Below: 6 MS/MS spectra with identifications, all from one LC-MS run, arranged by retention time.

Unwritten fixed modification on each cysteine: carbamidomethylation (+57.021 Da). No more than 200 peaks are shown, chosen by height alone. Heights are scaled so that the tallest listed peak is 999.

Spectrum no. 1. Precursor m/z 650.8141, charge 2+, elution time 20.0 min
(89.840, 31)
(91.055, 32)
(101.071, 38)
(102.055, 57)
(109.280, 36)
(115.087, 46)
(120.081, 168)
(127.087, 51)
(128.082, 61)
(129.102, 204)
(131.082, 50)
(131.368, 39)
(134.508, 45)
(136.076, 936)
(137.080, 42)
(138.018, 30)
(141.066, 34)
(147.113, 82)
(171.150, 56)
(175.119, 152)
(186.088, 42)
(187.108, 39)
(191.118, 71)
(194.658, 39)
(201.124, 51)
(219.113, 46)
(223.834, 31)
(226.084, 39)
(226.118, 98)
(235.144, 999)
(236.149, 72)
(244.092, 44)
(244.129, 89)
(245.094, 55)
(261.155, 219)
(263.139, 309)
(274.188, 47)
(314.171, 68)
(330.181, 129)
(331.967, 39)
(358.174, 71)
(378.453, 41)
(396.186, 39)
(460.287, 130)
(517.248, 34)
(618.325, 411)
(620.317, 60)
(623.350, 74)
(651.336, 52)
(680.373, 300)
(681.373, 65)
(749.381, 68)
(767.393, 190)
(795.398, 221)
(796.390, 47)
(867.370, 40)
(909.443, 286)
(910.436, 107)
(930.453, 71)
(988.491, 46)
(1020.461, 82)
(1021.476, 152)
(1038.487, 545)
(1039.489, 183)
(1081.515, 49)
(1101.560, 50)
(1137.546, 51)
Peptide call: YVENN(deam)GYSVVR
Match confidence: 0.99
Lower-ranked matches: none
Peak labels:
102.055 → Imm-E
136.076 → Imm-Y
137.080 → Imm-Y isotope
175.119 → y1
187.108 → int(SV)
226.084 → int(EN-H2O)
235.144 → a2
236.149 → a2 isotope
244.092 → int(EN)
263.139 → b2
274.188 → y2
460.287 → y4
623.350 → y5
680.373 → y6
681.373 → y6 isotope
795.398 → y7
909.443 → y8
1038.487 → y9
1039.489 → y9 isotope
1137.546 → y10

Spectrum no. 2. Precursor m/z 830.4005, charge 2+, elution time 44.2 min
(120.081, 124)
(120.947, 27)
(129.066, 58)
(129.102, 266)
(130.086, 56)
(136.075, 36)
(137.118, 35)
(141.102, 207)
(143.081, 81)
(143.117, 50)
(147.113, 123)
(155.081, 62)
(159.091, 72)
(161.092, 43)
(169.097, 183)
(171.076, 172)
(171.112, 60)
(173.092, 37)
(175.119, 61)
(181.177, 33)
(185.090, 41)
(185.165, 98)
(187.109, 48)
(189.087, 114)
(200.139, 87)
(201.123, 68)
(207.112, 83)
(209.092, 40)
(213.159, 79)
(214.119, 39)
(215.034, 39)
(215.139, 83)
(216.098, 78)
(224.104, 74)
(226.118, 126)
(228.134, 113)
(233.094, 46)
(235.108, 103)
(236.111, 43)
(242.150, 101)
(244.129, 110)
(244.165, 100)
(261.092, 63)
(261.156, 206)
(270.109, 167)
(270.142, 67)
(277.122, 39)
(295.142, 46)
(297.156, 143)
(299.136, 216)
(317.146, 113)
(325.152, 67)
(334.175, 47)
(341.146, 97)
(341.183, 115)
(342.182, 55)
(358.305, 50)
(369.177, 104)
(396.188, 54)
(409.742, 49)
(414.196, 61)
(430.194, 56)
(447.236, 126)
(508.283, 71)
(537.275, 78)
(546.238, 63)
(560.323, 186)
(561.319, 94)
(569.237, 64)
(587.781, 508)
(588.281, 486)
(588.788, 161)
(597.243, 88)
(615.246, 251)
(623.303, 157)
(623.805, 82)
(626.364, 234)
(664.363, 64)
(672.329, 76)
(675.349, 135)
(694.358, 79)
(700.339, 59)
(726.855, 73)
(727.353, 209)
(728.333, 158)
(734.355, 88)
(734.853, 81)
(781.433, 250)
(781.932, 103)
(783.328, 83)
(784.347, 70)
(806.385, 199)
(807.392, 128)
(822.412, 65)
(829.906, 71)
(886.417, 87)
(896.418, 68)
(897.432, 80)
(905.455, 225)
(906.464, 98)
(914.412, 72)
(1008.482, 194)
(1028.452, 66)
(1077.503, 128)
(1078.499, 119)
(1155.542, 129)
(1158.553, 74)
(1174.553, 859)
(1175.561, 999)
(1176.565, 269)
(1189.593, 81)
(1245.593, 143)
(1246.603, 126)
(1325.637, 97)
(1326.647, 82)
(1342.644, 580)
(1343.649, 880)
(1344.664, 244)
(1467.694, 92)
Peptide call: TSQPAPGDVMDLWNK as its M+1 isotope
Match confidence: 0.99
Lower-ranked matches: none
Peak labels:
129.102 → y1-H2O
130.086 → y1-NH3
147.113 → y1
159.091 → Imm-W
161.092 → a2
171.076 → b2-H2O
189.087 → b2
226.118 → int(APG)
244.129 → y2-NH3
261.156 → y2
270.109 → int(PGD)
297.156 → int(QPA)
299.136 → b3-H2O
317.146 → b3
341.146 → int(APGD)
369.177 → int(PGDV)
396.188 → b4-H2O
414.196 → b4
447.236 → y3
546.238 → int(MDLW)
560.323 → y4
587.781 → y10++
588.281 → y10++ isotope
588.788 → y10++ 2nd isotope
615.246 → int(PGDVMD)
623.303 → y11++
623.805 → y11++ isotope
675.349 → y5
726.855 → y13-H2O++
727.353 → y13-H2O++ isotope
806.385 → y6
807.392 → y6 isotope
905.455 → y7
906.464 → y7 isotope
1077.503 → y9
1078.499 → y9 isotope
1174.553 → y10
1175.561 → y10 isotope
1176.565 → y10 2nd isotope
1245.593 → y11
1246.603 → y11 isotope
1342.644 → y12
1343.649 → y12 isotope
1344.664 → y12 2nd isotope

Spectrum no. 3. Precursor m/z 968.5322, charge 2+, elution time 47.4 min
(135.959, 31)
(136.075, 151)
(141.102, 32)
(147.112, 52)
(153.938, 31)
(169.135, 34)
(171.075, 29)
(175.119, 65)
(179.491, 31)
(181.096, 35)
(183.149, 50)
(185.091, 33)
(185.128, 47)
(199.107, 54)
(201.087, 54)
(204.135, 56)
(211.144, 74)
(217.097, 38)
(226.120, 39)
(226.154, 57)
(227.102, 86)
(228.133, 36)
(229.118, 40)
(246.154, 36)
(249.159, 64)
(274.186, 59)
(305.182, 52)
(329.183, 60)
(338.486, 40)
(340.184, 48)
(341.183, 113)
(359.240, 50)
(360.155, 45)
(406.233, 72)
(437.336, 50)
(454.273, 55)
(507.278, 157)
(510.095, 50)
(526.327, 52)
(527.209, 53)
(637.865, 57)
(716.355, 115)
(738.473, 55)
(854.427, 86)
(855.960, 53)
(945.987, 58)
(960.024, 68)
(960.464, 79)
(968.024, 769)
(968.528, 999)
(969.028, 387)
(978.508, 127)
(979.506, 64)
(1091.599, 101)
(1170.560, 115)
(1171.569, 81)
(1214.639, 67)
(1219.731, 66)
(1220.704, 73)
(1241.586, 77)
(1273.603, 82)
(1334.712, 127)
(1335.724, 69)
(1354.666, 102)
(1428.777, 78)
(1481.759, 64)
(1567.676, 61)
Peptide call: PKDLFDKIEQTITTTGK as its M+1 isotope
Match confidence: 0.99
Lower-ranked matches: none
Peak labels:
147.112 → y1
204.135 → y2
226.154 → b2
305.182 → y3
341.183 → b3
406.233 → y4
454.273 → b4
507.278 → y5
716.355 → b6
968.024 → prec++
968.528 → prec++ isotope
969.028 → prec++ 2nd isotope
978.508 → y9
979.506 → y9 isotope
1091.599 → y10
1214.639 → b10
1334.712 → y12
1335.724 → y12 isotope
1428.777 → b12
1481.759 → y13

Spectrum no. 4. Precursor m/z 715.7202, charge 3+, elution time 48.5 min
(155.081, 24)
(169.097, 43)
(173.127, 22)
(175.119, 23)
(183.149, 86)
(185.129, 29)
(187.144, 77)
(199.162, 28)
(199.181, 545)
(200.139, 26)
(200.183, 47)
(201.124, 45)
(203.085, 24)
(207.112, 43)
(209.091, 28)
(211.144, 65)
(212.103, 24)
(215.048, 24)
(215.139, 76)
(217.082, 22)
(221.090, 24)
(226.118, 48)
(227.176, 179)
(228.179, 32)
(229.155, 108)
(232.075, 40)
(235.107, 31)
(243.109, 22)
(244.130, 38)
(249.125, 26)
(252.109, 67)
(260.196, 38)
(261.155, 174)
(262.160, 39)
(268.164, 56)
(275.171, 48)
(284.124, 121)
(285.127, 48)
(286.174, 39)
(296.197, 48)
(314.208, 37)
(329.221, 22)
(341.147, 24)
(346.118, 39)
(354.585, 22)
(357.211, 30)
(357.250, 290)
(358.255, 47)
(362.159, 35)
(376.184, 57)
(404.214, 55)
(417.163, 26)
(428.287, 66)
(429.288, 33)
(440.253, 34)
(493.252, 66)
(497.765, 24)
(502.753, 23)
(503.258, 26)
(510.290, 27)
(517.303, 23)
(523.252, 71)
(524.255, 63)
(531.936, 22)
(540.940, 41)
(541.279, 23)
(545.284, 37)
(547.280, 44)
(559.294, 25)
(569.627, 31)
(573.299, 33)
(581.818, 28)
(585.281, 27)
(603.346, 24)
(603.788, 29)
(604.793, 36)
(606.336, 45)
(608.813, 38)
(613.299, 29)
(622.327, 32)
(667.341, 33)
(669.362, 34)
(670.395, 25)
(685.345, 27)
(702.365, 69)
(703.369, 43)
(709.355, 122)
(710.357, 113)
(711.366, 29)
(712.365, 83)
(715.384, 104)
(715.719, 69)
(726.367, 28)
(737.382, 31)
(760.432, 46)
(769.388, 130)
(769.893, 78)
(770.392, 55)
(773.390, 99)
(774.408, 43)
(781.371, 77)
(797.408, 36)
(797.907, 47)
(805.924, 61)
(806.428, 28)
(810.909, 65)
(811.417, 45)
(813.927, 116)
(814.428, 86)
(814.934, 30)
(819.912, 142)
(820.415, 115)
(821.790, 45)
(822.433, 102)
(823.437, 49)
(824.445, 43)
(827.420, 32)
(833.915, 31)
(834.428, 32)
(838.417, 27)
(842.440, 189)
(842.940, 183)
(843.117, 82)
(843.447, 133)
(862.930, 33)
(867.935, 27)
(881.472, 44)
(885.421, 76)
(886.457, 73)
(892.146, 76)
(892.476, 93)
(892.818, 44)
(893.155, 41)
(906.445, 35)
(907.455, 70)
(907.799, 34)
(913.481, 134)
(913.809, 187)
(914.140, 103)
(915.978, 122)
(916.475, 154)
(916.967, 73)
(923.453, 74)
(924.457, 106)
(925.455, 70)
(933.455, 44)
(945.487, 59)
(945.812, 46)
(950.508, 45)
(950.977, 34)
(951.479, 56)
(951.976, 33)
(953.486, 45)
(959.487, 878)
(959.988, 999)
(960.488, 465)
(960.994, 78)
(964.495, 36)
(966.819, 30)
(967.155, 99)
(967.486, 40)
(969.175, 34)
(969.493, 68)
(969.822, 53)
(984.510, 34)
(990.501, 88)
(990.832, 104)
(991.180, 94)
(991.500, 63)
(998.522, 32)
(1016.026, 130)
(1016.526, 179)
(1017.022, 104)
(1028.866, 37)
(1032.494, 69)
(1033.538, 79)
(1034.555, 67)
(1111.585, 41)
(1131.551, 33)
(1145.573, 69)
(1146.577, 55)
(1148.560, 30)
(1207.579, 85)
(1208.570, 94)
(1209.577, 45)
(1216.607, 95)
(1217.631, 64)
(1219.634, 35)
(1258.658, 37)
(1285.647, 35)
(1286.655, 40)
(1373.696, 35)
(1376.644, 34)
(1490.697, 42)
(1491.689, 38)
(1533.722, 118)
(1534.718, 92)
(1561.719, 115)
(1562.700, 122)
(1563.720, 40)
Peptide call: IISFGPRPQDFLACNAPIK as its M+1 isotope
Match confidence: 0.99
Lower-ranked matches: none
Peak labels:
199.181 → a2
200.183 → a2 isotope
227.176 → b2
228.179 → b2 isotope
260.196 → y2
296.197 → b3-H2O
314.208 → b3
341.147 → int(PQD)
346.118 → int(ACN)
357.250 → y3
358.255 → y3 isotope
428.287 → y4
429.288 → y4 isotope
685.345 → y6-NH3
702.365 → y6
703.369 → y6 isotope
715.384 → prec+++
715.719 → prec+++ isotope
773.390 → y7
813.927 → y14++
814.428 → y14++ isotope
814.934 → y14++ 2nd isotope
833.915 → y15-NH3++
842.440 → y15++
842.940 → y15++ isotope
843.447 → y15++ 2nd isotope
907.455 → y16-NH3++
915.978 → y16++
916.475 → y16++ isotope
950.977 → y17-NH3++
951.479 → y17-NH3++ isotope
951.976 → y17-NH3++ 2nd isotope
959.487 → y17++
959.988 → y17++ isotope
960.488 → y17++ 2nd isotope
960.994 → y17++ 3rd isotope
990.501 → b18-H2O++
1016.026 → y18++
1016.526 → y9-NH3
1033.538 → y9
1111.585 → b10
1131.551 → y10-NH3
1148.560 → y10
1258.658 → b11
1373.696 → y12

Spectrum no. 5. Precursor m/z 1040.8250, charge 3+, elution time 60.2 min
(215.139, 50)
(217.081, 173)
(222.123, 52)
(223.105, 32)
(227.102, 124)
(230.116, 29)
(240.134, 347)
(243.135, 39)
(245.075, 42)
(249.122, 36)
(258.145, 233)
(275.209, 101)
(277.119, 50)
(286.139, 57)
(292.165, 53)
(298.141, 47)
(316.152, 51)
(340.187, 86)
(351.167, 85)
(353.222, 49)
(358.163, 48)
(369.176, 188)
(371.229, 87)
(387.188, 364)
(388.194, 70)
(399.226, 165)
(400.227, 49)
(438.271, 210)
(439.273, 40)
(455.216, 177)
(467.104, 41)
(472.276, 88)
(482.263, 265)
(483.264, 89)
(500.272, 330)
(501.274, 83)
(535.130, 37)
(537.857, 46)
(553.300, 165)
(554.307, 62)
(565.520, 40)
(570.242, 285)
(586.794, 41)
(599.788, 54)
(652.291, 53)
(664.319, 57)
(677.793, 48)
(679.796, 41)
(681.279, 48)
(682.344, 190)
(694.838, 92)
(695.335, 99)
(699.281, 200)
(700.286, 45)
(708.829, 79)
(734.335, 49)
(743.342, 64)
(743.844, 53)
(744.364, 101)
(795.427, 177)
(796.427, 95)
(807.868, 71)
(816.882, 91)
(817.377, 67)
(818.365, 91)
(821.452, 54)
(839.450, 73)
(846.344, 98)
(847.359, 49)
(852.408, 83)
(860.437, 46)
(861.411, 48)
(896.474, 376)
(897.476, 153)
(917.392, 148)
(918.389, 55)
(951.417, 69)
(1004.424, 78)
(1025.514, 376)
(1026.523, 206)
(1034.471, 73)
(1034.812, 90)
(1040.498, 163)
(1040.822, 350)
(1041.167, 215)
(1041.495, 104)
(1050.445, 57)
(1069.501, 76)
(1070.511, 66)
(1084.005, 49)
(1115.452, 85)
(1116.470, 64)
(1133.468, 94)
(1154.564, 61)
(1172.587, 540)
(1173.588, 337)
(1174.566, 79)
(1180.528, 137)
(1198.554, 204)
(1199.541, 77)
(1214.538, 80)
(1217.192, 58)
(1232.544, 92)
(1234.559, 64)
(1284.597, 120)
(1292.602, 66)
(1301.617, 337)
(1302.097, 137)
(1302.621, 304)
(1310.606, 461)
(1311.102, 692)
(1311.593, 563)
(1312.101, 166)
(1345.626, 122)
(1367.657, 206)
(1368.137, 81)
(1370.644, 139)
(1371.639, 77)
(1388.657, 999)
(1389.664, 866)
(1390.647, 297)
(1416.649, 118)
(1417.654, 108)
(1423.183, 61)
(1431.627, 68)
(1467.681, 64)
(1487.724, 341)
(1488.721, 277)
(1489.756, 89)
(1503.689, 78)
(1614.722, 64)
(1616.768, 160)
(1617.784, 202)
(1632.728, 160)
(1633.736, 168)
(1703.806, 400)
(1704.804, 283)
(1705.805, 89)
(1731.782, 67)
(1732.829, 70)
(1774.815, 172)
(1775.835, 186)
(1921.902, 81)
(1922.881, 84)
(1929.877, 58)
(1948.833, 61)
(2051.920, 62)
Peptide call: EKELPELDDEFASEVSEFETLEDYKK as its M+1 isotope
Match confidence: 0.99
Lower-ranked matches: none
Peak labels:
215.139 → int(TL)
217.081 → int(SE)
227.102 → int(PE)
240.134 → b2-H2O
243.135 → int(EL)
245.075 → int(DE)
249.122 → int(EF-CO)
258.145 → b2
275.209 → y2
277.119 → int(EF)
292.165 → int(YK)
298.141 → int(SEV-H2O)
316.152 → int(SEV)
340.187 → int(ELP)
358.163 → int(ELD)
369.176 → b3-H2O
371.229 → int(KEL)
387.188 → b3
388.194 → b3 isotope
438.271 → y3
439.273 → y3 isotope
455.216 → int(PELD)
472.276 → a4
482.263 → b4-H2O
483.264 → b4-H2O isotope
500.272 → b4
501.274 → b4 isotope
553.300 → y4
554.307 → y4 isotope
570.242 → int(PELDD)
586.794 → y9++
599.788 → b10++
664.319 → y5-H2O
682.344 → y5
694.838 → y11++
695.335 → y11++ isotope
699.281 → int(PELDDE)
700.286 → int(PELDDE) isotope
708.829 → b12++
743.342 → b13-H2O++
743.844 → b13-H2O++ isotope
744.364 → y12++
795.427 → y6
796.427 → y6 isotope
807.868 → b14-H2O++
816.882 → b14++
817.377 → b14++ isotope
821.452 → b7-H2O
839.450 → b7
852.408 → y14++
896.474 → y7
897.476 → y7 isotope
1025.514 → y8
1026.523 → y8 isotope
1034.471 → prec-H2O+++
1034.812 → prec-H2O+++ isotope
1069.501 → b9
1070.511 → b9 isotope
1154.564 → y9-H2O
1172.587 → y9
1173.588 → y9 isotope
1180.528 → b10-H2O
1198.554 → b10
1284.597 → y10-NH3
1301.617 → y10
1302.097 → y22-NH3++
1302.621 → y10 isotope
1310.606 → y22++
1311.102 → y22++ isotope
1311.593 → y22++ 2nd isotope
1312.101 → y22++ 3rd isotope
1345.626 → b11
1370.644 → y11-H2O
1371.639 → y11-H2O isotope
1388.657 → y11
1389.664 → y11 isotope
1416.649 → b12
1417.654 → b12 isotope
1487.724 → y12
1488.721 → y12 isotope
1503.689 → b13
1614.722 → b14-H2O
1616.768 → y13
1617.784 → y13 isotope
1632.728 → b14
1633.736 → b14 isotope
1703.806 → y14
1704.804 → y14 isotope
1705.805 → y14 2nd isotope
1731.782 → b15
1774.815 → y15
1921.902 → y16
1929.877 → b17-H2O

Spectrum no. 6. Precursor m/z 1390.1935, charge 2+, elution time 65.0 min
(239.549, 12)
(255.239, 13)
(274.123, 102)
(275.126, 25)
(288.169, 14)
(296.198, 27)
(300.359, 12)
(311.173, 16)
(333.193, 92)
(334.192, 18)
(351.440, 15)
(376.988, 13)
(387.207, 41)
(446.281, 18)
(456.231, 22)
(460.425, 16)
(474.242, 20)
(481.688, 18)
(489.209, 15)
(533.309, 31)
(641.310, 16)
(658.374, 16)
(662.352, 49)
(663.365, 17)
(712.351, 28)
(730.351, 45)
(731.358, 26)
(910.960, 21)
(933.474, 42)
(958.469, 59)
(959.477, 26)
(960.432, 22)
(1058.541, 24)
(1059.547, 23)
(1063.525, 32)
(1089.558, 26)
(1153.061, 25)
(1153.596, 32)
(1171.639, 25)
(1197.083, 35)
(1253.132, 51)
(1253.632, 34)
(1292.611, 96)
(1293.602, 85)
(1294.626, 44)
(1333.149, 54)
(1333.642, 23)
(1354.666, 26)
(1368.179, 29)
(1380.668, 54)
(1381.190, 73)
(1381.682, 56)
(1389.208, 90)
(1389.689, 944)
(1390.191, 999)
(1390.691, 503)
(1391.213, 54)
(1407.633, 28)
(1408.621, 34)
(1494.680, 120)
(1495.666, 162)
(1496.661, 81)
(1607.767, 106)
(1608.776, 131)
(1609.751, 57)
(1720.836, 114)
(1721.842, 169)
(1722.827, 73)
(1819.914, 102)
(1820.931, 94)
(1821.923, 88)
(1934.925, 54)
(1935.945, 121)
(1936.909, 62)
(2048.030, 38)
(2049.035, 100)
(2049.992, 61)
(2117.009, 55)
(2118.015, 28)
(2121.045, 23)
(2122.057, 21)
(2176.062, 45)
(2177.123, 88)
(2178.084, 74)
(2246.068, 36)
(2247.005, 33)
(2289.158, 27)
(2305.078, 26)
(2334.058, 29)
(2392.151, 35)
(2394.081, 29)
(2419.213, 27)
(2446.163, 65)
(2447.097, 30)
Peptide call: LCLSQGALDVLISDTEERDESIWK as its M+2 isotope
Match confidence: 0.99
Lower-ranked matches: none
Peak labels:
274.123 → b2
275.126 → b2 isotope
333.193 → y2
387.207 → b3
446.281 → y3
456.231 → b4-H2O
474.242 → b4
533.309 → y4
641.310 → b6-H2O
662.352 → y5
712.351 → b7-H2O
730.351 → b7
731.358 → b7 isotope
933.474 → y7
958.469 → b9
959.477 → b9 isotope
1153.596 → b11-NH3
1292.611 → y10
1380.668 → prec-NH3++
1407.633 → y11
1494.680 → y12
1607.767 → y13
1608.776 → y13 isotope
1720.836 → y14
1721.842 → y14 isotope
1819.914 → y15
1820.931 → y15 isotope
1821.923 → y15 2nd isotope
1934.925 → y16
2048.030 → y17
2049.035 → y17 isotope
2176.062 → y19

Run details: Species in the dataset: Anaerostipes caccae and Pseudoramibacter alactolyticus. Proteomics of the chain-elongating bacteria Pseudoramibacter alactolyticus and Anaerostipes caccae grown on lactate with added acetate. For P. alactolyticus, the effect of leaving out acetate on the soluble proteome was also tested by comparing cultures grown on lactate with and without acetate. Conditions of this sample: material: cells; time: mid-exponential phase. The proteins had been digested by trypsin. Instrument and fragmentation method: Q Exactive, HCD.